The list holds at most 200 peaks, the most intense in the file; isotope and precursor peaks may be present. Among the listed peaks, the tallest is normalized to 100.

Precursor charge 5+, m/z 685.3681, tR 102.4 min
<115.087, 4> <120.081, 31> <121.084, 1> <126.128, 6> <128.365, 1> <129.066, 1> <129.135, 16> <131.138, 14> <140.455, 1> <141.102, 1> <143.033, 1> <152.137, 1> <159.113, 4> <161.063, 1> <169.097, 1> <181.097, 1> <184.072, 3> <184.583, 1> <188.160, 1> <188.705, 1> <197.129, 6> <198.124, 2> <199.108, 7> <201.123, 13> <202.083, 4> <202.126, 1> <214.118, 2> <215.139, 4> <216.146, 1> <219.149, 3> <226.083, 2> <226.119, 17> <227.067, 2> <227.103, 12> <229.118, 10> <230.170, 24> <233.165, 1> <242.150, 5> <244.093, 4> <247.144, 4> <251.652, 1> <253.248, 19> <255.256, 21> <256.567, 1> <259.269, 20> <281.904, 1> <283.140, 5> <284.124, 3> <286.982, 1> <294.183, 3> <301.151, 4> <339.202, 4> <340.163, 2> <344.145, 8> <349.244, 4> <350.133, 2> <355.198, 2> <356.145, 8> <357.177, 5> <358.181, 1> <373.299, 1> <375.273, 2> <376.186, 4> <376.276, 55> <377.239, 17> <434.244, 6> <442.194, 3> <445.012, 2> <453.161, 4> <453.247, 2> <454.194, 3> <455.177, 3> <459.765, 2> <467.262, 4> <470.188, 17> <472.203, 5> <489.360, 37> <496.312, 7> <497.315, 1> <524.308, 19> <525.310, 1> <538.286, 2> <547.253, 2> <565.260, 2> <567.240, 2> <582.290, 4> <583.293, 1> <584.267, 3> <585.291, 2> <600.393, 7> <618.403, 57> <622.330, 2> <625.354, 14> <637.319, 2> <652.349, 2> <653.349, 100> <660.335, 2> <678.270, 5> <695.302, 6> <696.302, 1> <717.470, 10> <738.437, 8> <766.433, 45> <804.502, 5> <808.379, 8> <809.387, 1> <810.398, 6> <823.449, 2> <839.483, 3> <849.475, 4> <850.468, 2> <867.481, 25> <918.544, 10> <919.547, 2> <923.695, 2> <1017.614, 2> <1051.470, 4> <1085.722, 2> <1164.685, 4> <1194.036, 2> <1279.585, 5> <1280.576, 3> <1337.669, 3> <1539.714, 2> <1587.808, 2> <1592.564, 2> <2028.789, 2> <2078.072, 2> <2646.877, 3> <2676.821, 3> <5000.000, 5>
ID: [TMT6plex]-FFEITPEENPQLQDLDIFVNSVEIK[TMT6plex] (prob. 99%)
Modifications: a TMT 6/10/11-plex tag on the N-terminus and a TMT 6/10/11-plex tag on K25
Elemental formula: C152[13C]8H246N32[15N]2O48
Error: -0.6 ppm
Share of listed intensity explained: 77%
Backbone bonds with an ion: 13 of 24
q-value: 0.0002
Organism: Pisum sativum
Stretches of unproven order: P6-I17
Identified fragments: 120.081 immonium F, 121.084 immonium F isotope, 126.128 reporter ion, 129.135 reporter ion, 131.138 reporter ion, 181.097 TP-H2O internal, 184.072 NS-H2O internal, 197.129 IT-H2O internal, 198.124 PQ-CO internal, 199.108 TP internal, 201.123 DL-CO internal, 202.083 NS internal, 202.126 DL-CO internal isotope, 214.118 VN internal, 215.139 IT internal, 219.149 FV-CO internal, 226.083 EN-H2O internal, 226.119 PQ internal, 227.103 PE internal, 229.118 DL internal, 230.170 intact tag, 242.150 QL internal, 244.093 EN internal, 247.144 FV internal, 283.140 VNS-H2O internal, 301.151 VNS internal, 339.202 PQL internal, 340.163 NPQ internal, 344.145 DLD internal, 349.244 a1+, 356.145 PEE internal, 357.177 LQD internal, 358.181 LQD internal isotope, 376.186 DIF internal, 376.276 y1+, 377.239 b1+, 453.247 NPQL internal, 467.262 PQLQ internal, 470.188 PEEN internal, 472.203 QDLD internal, 489.360 y2+, 496.312 a2+, 497.315 a2+ isotope, 524.308 b2+, 525.310 b2+ isotope, 567.240 PEENP internal, 582.290 PQLQD internal, 583.293 PQLQD internal isotope, 600.393 y3-H2O+, 618.403 y3+, 625.354 a3+, 653.349 b3+, 695.302 PEENPQ internal, 696.302 PEENPQ internal isotope, 717.470 y4+, 738.437 a4+, 766.433 b4+, 804.502 y5+, 839.483 a5+, 849.475 b5-H2O+, 867.481 b5+, 918.544 y6+, 919.547 y6+ isotope, 1017.614 y7+, 1164.685 y8+

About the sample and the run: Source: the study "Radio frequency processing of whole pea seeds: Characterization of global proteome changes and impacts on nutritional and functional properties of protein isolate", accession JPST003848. Sample from Lathyrus oleraceus subsp. oleraceus. Cleavage enzyme: trypsin. What were the spectra measured on? Q Exactive.